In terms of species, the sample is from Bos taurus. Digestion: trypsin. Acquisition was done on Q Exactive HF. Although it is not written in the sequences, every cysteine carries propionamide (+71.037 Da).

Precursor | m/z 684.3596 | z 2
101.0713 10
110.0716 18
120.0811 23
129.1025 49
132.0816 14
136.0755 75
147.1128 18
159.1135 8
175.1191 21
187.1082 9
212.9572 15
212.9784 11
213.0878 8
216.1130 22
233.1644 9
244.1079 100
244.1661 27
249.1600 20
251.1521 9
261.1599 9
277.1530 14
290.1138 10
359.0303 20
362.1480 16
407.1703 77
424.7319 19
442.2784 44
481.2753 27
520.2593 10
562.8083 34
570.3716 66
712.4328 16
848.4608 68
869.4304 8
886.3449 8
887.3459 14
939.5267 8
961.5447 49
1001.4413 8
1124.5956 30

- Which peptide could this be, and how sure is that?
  {"GWYLYDKPLGR": "firm, 99%"}

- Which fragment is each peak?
  175.1191 y1; 442.2784 y4; 570.3716 y5; 848.4608 y7; 424.7319 y7^2+; 961.5447 y8; 481.2753 y8^2+; 562.8083 y9^2+; 244.1079 b2; 407.1703 b3; 520.2593 b4; 216.1130 a2; 249.1600 int. YL-28; 277.1530 int. YL; 136.0755 immonium Y